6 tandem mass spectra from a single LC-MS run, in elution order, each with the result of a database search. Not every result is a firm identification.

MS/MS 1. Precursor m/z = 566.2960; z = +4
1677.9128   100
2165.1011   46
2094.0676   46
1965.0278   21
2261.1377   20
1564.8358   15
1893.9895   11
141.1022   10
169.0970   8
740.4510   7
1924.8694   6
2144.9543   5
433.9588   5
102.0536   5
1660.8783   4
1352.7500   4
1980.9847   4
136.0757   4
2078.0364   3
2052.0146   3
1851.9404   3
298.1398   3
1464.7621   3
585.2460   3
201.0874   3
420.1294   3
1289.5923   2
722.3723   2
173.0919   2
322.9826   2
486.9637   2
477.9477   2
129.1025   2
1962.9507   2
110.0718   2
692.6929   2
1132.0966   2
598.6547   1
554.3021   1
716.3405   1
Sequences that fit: {"PAEATDPVEQRAQEAPRRQL": "very likely"}
Precursor error: +1.6 ppm
Share of listed intensity explained: 75%
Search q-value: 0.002
Organism: Mus musculus
Fragment matches: 102.0536 (imm. E), 141.1022 (a2), 169.0970 (b2), 173.0919 (internal-AT), 201.0874 (internal-AE), 298.1398 (b3), 585.2460 (b6), 722.3723 (y19³⁺), 740.4510 (y6), 1352.7500 (y11), 1464.7621 (y12-NH3), 1660.8783 (y14-NH3), 1677.9128 (y14), 1893.9895 (y16), 1965.0278 (y17), 2094.0676 (y18), 2165.1011 (y19)

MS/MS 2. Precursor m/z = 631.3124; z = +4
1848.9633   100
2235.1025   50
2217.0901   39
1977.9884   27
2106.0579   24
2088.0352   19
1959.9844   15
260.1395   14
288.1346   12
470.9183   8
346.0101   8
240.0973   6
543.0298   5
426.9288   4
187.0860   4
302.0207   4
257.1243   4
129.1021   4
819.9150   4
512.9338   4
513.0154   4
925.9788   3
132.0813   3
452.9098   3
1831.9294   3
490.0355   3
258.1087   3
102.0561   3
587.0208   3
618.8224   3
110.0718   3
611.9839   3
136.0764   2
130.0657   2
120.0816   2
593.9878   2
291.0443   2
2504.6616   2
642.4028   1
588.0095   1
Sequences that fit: {"TWEQEPLQEQPRGGWGSGRPRA": "toss-up"}
Fragment matches: 102.0561 (imm. E), 240.0973 (internal-EQ-H2O), 258.1087 (internal-EQ), 260.1395 (a2), 288.1346 (b2), 618.8224 (y12-NH3²⁺), 819.9150 (y15²⁺), 1831.9294 (y17-NH3), 1848.9633 (y17), 1959.9844 (y18-H2O), 1977.9884 (y18), 2088.0352 (y19-H2O), 2106.0579 (y19), 2217.0901 (y20-H2O), 2235.1025 (y20)

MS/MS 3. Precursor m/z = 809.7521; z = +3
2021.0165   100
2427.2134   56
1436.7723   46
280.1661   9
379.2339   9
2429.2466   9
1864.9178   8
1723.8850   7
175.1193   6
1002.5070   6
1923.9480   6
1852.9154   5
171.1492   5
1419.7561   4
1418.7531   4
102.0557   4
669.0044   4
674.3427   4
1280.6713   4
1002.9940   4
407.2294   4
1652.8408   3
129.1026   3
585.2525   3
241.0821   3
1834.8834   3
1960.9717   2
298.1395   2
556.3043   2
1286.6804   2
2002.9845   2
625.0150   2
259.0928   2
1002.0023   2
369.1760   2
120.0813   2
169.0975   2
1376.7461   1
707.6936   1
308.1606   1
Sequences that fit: {"(pyro)-QPVVPAEATDPVEQRAQEAPRR": "very likely"}
Precursor error: +1.7 ppm
Share of listed intensity explained: 66%
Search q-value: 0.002
Organism: Mus musculus
Fragment matches: 102.0557 (imm. E), 169.0975 (internal-PA), 175.1193 (y1), 280.1661 (a3), 298.1395 (internal-PAE), 308.1606 (b3), 369.1760 (internal-PAEA), 379.2339 (a4), 407.2294 (b4), 556.3043 (y9²⁺), 585.2525 (internal-PAEATD), 1002.0023 (y18-H2O²⁺), 1002.5070 (y18-NH3²⁺), 1418.7531 (y12-H2O), 1419.7561 (y12-NH3), 1436.7723 (y12), 1652.8408 (y14), 1723.8850 (y15), 1852.9154 (y16), 1923.9480 (y17), 2021.0165 (y18)

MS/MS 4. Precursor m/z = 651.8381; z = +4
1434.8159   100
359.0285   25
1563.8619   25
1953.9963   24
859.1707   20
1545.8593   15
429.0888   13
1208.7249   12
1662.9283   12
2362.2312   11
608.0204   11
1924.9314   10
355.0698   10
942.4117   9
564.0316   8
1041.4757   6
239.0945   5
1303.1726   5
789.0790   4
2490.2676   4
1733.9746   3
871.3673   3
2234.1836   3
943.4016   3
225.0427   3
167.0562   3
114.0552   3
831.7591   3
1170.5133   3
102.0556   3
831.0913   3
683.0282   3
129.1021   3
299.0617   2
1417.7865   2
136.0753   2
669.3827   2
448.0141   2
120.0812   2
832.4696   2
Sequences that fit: {"(ac)-AQERPSC(cam)AVEPEHVQRLLLSSR": "very likely"}
Precursor error: -0.2 ppm
Share of listed intensity explained: 53%
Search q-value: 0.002
Organism: Mus musculus
Fragment matches: 102.0556 (imm. E), 114.0552 (b1), 669.3827 (y11²⁺), 831.0913 (y21³⁺), 871.3673 (b7), 942.4117 (b8), 1041.4757 (b9), 1170.5133 (b10), 1208.7249 (y10), 1417.7865 (y12-NH3), 1434.8159 (y12), 1545.8593 (y13-H2O), 1563.8619 (y13), 1662.9283 (y14), 1733.9746 (y15), 2234.1836 (y19)

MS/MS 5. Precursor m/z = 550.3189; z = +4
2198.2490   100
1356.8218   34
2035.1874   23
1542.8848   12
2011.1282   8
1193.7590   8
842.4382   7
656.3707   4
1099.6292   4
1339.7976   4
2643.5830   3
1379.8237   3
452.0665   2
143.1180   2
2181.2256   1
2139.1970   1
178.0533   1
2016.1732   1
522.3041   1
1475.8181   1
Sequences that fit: {"AVLRTDGEPRARLGALLARY": "toss-up"}
Fragment matches: 143.1180 (a2), 522.3041 (y4), 656.3707 (b6), 842.4382 (b8), 1099.6292 (parent²⁺), 1339.7976 (y12-NH3), 1356.8218 (y12), 1475.8181 (b14-NH3), 1542.8848 (y14), 2011.1282 (y18-NH3), 2198.2490 (parent)

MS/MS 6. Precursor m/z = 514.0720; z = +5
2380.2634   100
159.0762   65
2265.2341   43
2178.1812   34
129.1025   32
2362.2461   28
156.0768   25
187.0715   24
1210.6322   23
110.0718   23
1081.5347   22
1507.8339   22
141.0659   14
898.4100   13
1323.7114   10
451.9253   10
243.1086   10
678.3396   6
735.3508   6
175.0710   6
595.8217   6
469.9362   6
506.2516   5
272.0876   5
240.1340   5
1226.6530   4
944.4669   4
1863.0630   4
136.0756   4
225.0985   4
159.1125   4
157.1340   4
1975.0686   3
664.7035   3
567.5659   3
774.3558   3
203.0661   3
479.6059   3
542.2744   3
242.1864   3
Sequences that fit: {"DADSSVEKQVALLKALYGHGQISH": "near certain"}
Precursor error: +1.9 ppm
Share of listed intensity explained: 79%
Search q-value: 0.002
Organism: Mus musculus
Fragment matches: 110.0718 (imm. H), 136.0756 (imm. Y), 156.0768 (y1), 159.0762 (a2), 175.0710 (internal-SS), 187.0715 (b2), 203.0661 (internal-DS), 225.0985 (y2-H2O), 242.1864 (internal-LK), 243.1086 (y2), 479.6059 (y13³⁺), 506.2516 (y9²⁺), 664.7035 (y18³⁺), 678.3396 (y6), 735.3508 (y7), 898.4100 (y8), 1210.6322 (y11), 1323.7114 (y12), 1507.8339 (y14), 1863.0630 (y17), 1975.0686 (y18-NH3), 2178.1812 (y20), 2265.2341 (y21), 2362.2461 (y22-H2O), 2380.2634 (y22)

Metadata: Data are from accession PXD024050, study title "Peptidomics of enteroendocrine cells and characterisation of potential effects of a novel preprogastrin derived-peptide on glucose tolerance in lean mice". Sample from Mus musculus. Peptidomics of mouse enteroendocrine cells (FACS-purified NeuroD1/YFP-positive cells), gastrointestinal tissue and primary intestinal culture supernatants to identify novel gut-derived peptides. Designs include regional comparison along the gut, basal versus forskolin/IBMX/glucose-stimulated secretion, and lean versus high fat diet-fed mice. Selected candidate peptides were then tested in vivo for effects on glucose tolerance. The experiment did not involve protease digestion of the sample. The instrument was Q Exactive.